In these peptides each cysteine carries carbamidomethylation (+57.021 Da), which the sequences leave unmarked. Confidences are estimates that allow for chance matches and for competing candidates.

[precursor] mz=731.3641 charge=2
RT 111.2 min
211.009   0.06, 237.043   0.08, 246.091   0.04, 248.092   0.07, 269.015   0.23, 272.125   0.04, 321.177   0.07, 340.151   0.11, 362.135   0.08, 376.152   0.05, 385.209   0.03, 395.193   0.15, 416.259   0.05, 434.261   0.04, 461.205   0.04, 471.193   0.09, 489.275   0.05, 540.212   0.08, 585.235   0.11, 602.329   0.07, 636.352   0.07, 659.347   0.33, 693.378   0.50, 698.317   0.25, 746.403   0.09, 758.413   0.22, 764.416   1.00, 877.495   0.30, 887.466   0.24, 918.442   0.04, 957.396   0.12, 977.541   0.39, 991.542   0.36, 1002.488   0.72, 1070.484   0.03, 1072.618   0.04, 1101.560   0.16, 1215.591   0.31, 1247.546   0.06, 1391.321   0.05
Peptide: [Gln->pyro-Glu]-QDLMNIAGTTLSSK
Probability correct: 0.99
Elemental formula: C61H104N16O23S
Calculated mass: 1460.7181 Da
Precursor error: -3.0 ppm
Intensity explained: 45%
Cleavages seen: 8 of 13
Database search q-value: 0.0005
Source protein: T-complex protein 1 subunit beta (CCT2, P78371)
Location: 157-170
Precursor neutral mass: 1460.714 Da
Order not fixed by the main ion series: Q1-L3, S12-K14
Annotation: internal MN (246.091) | y3 (321.177) | b3 (340.151) | y4 (434.261) | b4 (471.193) | b5 (585.235) | y6 (636.352) | y7 (693.378) | b6 (698.317) | y8-H2O (746.403) | y8 (764.416) | y9 (877.495) | y10 (991.542)

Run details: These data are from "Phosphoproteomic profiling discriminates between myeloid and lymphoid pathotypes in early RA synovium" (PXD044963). Sample origin: Homo sapiens. Sample details: material: synovial tissue biopsy; clinical group: rheumatoid arthritis, myeloid pathotype; treatment: none (treatment-naive); extract: total proteome. The peptides come from proteins digested with trypsin. Mass spectrometer: Q Exactive.